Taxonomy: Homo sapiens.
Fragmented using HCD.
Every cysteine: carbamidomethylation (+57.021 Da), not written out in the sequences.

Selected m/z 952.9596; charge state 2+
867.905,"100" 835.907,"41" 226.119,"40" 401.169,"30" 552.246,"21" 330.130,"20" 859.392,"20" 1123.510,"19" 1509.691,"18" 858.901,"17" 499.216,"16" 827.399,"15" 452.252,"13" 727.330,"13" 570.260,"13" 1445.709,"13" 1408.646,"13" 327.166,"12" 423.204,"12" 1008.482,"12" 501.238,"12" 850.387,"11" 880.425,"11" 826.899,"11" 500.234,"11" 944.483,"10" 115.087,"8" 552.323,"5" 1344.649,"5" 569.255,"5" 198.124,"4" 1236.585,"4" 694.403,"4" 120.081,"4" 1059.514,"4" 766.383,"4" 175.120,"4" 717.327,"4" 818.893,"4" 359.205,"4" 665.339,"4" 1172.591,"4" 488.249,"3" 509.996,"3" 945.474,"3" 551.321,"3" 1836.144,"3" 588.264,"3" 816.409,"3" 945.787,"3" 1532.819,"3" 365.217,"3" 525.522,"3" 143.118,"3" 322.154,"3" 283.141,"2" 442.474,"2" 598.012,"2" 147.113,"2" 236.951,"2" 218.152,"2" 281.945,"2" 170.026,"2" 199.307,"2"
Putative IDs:
  GLPQTGDLDQNTIETM[Oxidation]R, very high
Elemental formula: C77H129N23O31S
Calculated mass: 1903.8946 Da
Precursor mass error: +5.3 ppm
Explained intensity: 67%
Bond coverage: 12 of 16
Protein match: 72 kDa type IV collagenase (MMP2, P08253)
Location: 82-98
Taxon: Homo sapiens
Observed mass: 1903.905 Da
Peak labels:
mz,ion
143.118,a2
175.120,y1
198.124,int. PQ-CO
226.119,int. PQ
322.154,y2
327.166,int. PQT
359.205,y3-CH4SO
401.169,int. GDLD
423.204,y3
488.249,y4-CH4SO
499.216,int. PQTGD
552.246,y4
766.383,y6
835.907,y15-CH4SO^2
858.901,y15-H2O^2
859.392,y15-NH3^2
867.905,y15^2
880.425,y7
944.483,y8-CH4SO
1008.482,y8
1059.514,y9-CH4SO
1123.510,y9
1172.591,y10-CH4SO
1236.585,y10
1344.649,y12-CH4SO
1408.646,y12
1509.691,y13